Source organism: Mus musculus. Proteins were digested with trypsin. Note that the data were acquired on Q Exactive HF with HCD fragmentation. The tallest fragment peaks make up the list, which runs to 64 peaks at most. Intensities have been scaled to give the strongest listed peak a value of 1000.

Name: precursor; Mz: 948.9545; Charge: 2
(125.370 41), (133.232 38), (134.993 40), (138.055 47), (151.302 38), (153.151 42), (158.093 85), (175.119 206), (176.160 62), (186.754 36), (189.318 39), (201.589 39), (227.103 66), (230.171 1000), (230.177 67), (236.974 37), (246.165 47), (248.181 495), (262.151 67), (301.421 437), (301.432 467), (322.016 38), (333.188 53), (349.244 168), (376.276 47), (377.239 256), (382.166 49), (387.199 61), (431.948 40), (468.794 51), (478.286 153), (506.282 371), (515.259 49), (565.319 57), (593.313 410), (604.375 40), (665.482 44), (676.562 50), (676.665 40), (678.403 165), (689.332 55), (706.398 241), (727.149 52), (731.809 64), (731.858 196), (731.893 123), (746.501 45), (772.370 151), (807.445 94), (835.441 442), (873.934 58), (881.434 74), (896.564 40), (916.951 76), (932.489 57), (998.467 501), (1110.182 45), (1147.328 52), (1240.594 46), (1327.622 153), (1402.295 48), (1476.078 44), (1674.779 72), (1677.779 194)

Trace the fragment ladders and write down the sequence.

Neutral mass 1895.894 Da (precursor m/z 948.9545, 2+).

The y ions, taken from the C-terminus, build up from water plus a proton (19.018):
y1 175.119: +156.101 = R
y2 262.151: +87.032 = S
y3 333.188: +71.037 = A
y ion 689.332: +356.144 = residues not identified by this step
Mass difference, last y ion to MH+: 1207.57 = residues not identified by this step

b ladder (N-terminus first), start = proton (1.007):
b1 377.239: +376.232 = F with the terminal +229.16
b2 506.282: +129.043 = E
b3 593.313: +87.031 = S
b4 706.398: +113.085 = L/I
b5 835.441: +129.043 = E
b6 932.489: +97.048 = P

b 932.489 plus y 689.332 differs from the neutral mass plus two protons by 276.09 = a mass that would fit E + M(+15.99)

These singly charged ions give only part of the sequence: [TMT6plex]-FESLEP[276.09 Da][356.144 Da]ASR. Read L as L or I.

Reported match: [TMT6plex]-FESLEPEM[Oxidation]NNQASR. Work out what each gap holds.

The gap of 276.09 is EM[Oxidation], calculated 276.078.
The gap of 356.144 is NNQ, calculated 356.144.
Its calculated mass is 1895.889 Da, and the precursor gives 1895.894.

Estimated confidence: very strong
Peak assignments:
175.119: y1
262.151: y2
333.188: y3
689.332: y6
377.239: b1
506.282: b2
593.313: b3
706.398: b4
835.441: b5
932.489: b6
158.093: y1-NH3
772.370: y7-CH4SO
998.467: y9-CH4SO
1240.594: y11-CH4SO
1327.622: y12-CH4SO
349.244: a1
478.286: a2
565.319: a3
678.403: a4
807.445: a5
916.951: prec-CH4SO^2+
230.171: cleaved tag